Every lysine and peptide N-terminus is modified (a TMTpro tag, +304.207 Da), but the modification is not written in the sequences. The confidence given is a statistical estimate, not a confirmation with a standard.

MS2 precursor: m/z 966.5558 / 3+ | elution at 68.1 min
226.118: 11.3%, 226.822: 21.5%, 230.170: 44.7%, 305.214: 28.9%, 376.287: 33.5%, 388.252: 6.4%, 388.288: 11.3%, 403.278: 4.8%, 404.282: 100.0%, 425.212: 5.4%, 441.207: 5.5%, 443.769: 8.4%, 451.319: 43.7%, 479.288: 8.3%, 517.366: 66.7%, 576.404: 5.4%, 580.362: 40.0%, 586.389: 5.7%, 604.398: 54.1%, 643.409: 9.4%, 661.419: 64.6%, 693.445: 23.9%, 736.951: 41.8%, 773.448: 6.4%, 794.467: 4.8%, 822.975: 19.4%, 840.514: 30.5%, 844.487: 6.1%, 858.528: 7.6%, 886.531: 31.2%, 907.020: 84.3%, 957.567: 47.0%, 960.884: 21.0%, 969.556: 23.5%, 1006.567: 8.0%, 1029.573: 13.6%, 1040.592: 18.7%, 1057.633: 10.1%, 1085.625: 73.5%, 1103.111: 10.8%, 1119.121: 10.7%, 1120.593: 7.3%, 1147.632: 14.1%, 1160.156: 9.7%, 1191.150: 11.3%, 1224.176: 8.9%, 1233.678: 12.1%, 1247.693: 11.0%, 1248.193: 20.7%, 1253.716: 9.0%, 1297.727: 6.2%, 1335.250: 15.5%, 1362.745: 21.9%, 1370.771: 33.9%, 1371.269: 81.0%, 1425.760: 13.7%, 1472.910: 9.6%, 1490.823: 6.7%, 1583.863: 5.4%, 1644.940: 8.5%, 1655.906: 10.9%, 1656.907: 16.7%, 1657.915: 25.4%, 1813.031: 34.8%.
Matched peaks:
| m/z | ion |
|---|---|
| 451.32 | y1 +K |
| 580.36 | y2 +E |
| 693.45 | y3 +I |
| 840.51 | y4 +F |
| 969.56 | y5 +E |
| 1040.59 | y6 +A |
| 736.95 | y7^2+ +K |
| 794.47 | y8^2+ +D |
| 1644.94 | y9 +G |
| 822.98 | y9^2+ |
| 1813.03 | y11 +PA |
| 907.02 | y11^2+ |
| 1006.57 | y13^2+ +AQ |
| 1119.12 | y15^2+ +PQ |
| 1147.63 | y16^2+ +G |
| 1191.15 | y17^2+ +S |
| 1247.69 | y18^2+ +L |
| 404.28 | b1 +V |
| 517.37 | b2 +L |
| 604.40 | b3 +S |
| 661.42 | b4 +G |
| 886.53 | b6 +PQ |
| 957.57 | b7 +A |
| 1085.63 | b8 +Q |
| 1253.72 | b10 +PA |
| 1425.76 | b12 +GD |
| 1029.57 | b15^2+ +KAE |
| 1103.11 | b16^2+ +F |
| 1224.18 | b18^2+ +IE |
| 586.39 | b3-18 |
| 643.41 | b4-18 |
| 376.29 | a1 |
| 576.40 | a3 |
| 1057.63 | a8 |
| 960.88 | prec-17^3+ |
| 226.12 | internal PQ |
| 425.21 | internal PQAQ |
| 773.45 | internal PAGDK |
| 844.49 | internal PAGDKA |
| 305.21 | intact tag |
| 1248.19 | y18^2+ 13C |
Best candidate: VLSGPQAQPAGDKAEFIEK
ID confidence: near certain, 99%
Modifications: only the fixed ones; Calculated monoisotopic mass: 2896.6480 Da; Error: -0.8 ppm; Intensity explained: 74%; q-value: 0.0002; Order taken from the database: P5-Q6, P9-A10

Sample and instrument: The protein sample was treated with trypsin for digestion. The instrument was Orbitrap Fusion Lumos.